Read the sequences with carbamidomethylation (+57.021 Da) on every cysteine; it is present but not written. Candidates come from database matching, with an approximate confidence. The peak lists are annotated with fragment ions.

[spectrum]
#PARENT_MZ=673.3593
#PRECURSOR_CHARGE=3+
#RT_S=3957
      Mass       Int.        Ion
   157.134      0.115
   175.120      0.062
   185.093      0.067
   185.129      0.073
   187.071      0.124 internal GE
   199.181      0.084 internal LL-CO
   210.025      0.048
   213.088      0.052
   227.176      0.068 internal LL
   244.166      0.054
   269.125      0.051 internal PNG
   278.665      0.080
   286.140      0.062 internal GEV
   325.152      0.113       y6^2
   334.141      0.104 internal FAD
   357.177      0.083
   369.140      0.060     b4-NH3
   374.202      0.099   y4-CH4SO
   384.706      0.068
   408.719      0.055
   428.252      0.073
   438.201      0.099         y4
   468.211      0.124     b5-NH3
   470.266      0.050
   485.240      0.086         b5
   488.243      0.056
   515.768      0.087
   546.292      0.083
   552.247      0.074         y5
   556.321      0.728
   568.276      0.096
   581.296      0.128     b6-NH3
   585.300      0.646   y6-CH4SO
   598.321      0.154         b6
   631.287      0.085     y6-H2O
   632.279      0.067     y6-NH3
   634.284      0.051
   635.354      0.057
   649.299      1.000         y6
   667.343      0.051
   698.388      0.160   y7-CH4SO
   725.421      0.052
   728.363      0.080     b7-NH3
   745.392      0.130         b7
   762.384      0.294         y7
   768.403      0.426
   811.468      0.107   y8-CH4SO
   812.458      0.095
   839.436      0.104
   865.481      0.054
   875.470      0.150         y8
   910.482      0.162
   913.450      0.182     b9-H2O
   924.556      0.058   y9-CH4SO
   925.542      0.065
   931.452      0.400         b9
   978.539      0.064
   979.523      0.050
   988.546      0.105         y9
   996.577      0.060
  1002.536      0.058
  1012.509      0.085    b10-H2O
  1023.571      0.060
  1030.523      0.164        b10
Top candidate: QAGEVLFADVLLLPNGM[Oxidation]SK [secure, 99%]
Modified residues: oxidation on M17
Calculated monoisotopic mass: 2017.0554 Da
Share of listed intensity explained: 61%
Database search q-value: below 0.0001
Neutral mass: 2017.056 Da
Residues whose order the peaks leave open: Q1-V5, A8-D9, G16-K19
Likely also present: ALDGVAVVSALIAAPDPAAAAR, 3+, precursor 673.71. Ions: y1 175.120, b2 185.129, b4 357.177, y6 556.321, b8 725.421, y8 768.403, b9 812.458, y9 839.436, y10 910.482, b11 996.577

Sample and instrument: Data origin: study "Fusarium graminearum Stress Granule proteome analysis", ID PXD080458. Source organism: Fusarium graminearum. Experimental condition: extract: stress granule-enriched fraction. The peptides result from digestion with trypsin. The measurements were made on Q Exactive.